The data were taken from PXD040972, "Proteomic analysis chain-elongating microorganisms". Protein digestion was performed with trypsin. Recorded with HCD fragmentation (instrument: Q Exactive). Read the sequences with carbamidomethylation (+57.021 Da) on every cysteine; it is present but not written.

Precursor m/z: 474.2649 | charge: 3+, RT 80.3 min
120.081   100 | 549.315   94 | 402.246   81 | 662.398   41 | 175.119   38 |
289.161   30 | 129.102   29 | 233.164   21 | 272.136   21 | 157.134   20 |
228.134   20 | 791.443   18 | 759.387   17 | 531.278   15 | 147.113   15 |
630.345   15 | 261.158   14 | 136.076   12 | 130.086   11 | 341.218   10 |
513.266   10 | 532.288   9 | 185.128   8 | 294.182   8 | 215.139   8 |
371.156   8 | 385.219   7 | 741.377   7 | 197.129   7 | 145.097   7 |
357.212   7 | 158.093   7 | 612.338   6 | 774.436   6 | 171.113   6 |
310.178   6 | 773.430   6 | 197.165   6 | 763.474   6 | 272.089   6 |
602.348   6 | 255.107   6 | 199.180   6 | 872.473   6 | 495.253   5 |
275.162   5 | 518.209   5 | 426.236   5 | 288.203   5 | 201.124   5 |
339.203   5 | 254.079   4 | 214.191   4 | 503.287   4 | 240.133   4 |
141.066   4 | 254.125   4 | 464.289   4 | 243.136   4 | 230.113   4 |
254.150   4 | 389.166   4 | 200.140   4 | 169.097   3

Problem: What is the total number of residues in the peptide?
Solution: Peptide length = 12 residues.

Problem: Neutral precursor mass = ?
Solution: Computed: 1419.773 Da. Method: (m/z − 1.00728) × 3.

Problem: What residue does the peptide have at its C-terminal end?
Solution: Arginine, symbol R.

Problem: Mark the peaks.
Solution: {"y_1": 175.119, "y_2": 289.161, "y_3": 402.246, "y_4": 549.315, "y_4(2+)": 275.162, "y_5": 662.398, "y_6": 791.443, "b_3": 357.212, "b_5": 531.278, "b_6": 630.345, "b_7": 759.387, "b_8": 872.473, "y_1-NH3": 158.093, "y_2-NH3": 272.136, "y_3-NH3": 385.219, "y_4-NH3": 532.288, "y_6-H2O": 773.430, "b_3-H2O": 339.203, "b_4-H2O": 426.236, "b_5-H2O": 513.266, "b_6-H2O": 612.338, "b_7-H2O": 741.377, "a_2": 214.191, "a_6": 602.348, "int(LN-CO)": 200.140, "int(EL-CO)": 215.139, "int(LN)": 228.134, "int(LF-CO)": 233.164, "int(EL)": 243.136, "int(LF)": 261.158, "int(N(+0.98)SSV)": 389.166, "int(ELFL)": 503.287, "imm(F)": 120.081}

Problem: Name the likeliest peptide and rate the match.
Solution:
1. KLN(+0.98)SSVELFLNR (98%)

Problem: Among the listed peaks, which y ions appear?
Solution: y1, y2, y3, y4, y5 and y6.

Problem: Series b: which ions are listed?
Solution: b3, b5, b6, b7 and b8.